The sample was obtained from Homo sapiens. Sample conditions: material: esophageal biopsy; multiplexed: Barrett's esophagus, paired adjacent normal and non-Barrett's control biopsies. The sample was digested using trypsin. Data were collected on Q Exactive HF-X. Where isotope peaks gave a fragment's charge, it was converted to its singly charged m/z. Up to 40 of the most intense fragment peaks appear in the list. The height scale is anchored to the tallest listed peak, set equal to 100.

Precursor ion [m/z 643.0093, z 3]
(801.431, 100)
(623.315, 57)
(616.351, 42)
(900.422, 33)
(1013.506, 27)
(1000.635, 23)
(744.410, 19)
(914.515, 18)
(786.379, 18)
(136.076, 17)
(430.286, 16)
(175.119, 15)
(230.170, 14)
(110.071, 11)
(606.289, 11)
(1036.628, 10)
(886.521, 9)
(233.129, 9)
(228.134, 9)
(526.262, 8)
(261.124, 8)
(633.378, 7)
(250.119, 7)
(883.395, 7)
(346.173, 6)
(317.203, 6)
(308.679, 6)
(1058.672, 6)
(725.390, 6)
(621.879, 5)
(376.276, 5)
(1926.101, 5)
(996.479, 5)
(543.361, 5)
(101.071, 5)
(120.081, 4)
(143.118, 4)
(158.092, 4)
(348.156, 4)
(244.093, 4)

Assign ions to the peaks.
- y1 +R, 175.119
- y4 +YST, 526.262
- y5 +P, 623.315
- y6 +Y, 786.379
- y7 +N, 900.422
- y8 +I, 1013.506
- b1 +(tmt)-S, 317.203
- b2 +L, 430.286
- b4 +AD, 616.351
- b5 +Q, 744.410
- b6 +G, 801.431
- b7 +I, 914.515
- y1-NH3, 158.092
- y3-NH3, 346.173
- y5-NH3, 606.289
- y7-NH3, 883.395
- y8-NH3, 996.479
- a7, 886.521
- internal-IN, 228.134
- internal-YP-CO, 233.129
- internal-DQ, 244.093
- internal-YP, 261.124
- internal-PYS, 348.156
- immonium Q, 101.071
- immonium Y, 136.076
- cleaved tag, 230.170

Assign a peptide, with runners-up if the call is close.
(tmt)-SLADQGIINYPYSTR
Certainty: confident

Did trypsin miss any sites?
It has none.

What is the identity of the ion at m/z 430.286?
m/z 430.286 corresponds to b2, i.e. the first 2 residues (SL), charge 1+.

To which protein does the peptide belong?
von Willebrand factor A domain-containing protein 8 (VWA8, A3KMH1), residues 964 to 978.

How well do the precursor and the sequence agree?
Calculation gives m/z 643.0089, hence an error of +0.6 ppm.